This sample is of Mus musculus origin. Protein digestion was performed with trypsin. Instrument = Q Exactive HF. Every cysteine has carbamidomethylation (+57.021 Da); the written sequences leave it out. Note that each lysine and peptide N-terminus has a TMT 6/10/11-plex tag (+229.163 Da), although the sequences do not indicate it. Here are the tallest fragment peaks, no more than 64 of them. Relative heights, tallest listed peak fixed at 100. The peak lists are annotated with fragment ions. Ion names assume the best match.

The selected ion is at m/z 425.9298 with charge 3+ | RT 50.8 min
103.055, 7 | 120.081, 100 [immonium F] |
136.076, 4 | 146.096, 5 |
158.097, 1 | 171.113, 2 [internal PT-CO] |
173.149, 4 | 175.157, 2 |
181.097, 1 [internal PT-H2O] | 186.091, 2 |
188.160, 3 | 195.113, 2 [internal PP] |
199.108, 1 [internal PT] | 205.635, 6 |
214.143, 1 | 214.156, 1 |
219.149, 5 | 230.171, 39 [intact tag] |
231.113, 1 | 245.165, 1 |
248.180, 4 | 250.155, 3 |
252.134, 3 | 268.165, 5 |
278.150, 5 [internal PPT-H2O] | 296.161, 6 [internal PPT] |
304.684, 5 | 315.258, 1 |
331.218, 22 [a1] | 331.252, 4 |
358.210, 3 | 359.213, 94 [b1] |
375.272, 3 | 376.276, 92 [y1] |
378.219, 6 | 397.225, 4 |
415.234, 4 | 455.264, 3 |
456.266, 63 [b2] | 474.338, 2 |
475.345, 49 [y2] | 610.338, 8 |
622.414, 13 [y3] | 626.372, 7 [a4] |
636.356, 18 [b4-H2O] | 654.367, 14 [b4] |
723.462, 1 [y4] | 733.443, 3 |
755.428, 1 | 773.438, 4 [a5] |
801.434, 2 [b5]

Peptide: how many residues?
A total of 7 residues.

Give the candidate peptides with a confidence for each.
EPPTFVK, probability 99%

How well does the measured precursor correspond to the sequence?
The deviation from the calculated m/z of 425.9286 is +2.8 ppm.

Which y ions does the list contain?
y1, y2, y3 and y4.